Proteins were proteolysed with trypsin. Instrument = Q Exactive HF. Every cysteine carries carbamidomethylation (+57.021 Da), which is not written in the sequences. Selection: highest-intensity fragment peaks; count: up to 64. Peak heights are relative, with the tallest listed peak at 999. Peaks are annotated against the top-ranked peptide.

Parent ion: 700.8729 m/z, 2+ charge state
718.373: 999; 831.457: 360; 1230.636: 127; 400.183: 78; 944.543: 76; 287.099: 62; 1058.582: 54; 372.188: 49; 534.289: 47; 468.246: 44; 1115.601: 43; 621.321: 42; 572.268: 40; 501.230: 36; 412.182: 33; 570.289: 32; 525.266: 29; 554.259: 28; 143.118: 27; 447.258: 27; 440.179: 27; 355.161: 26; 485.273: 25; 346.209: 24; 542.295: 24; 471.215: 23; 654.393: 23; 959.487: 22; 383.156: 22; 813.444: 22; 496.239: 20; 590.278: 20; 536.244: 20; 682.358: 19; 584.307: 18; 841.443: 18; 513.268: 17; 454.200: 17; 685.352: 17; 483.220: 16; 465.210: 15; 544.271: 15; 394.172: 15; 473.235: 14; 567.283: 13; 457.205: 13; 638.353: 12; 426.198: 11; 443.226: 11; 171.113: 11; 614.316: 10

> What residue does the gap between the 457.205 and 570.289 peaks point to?
The gap amounts to 113.084; the matching residue is leucine or isoleucine (L/I) at residue mass 113.084.

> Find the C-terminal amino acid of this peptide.
The residue is lysine (K).

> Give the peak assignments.
346.209,y4
447.258,y5 +T
534.289,y6 +S
621.321,y7 +S
718.373,y8 +P
831.457,y9 +I
944.543,y10 +I
1058.582,y11 +N
1115.601,y12 +G
1230.636,y13 +N[+0.9840]
171.113,b2 +AV
457.205,b5 +N[+0.9840]GN
570.289,b6 +I
813.444,y9-H2O
440.179,b5-NH3
143.118,a2
542.295,a6
287.099,int N[+0.9840]GN
400.183,int N[+0.9840]GNI
501.230,int PSSTGA

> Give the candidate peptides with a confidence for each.
* AVN[+0.9840]GNIIPSSTGAAK (prob. 0.99)

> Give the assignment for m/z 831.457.
Ion y9 is the peak at m/z 831.457: the last 9 residues (IPSSTGAAK), charge 1+.

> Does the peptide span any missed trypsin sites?
No site was missed.

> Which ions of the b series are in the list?
b2, b5 and b6.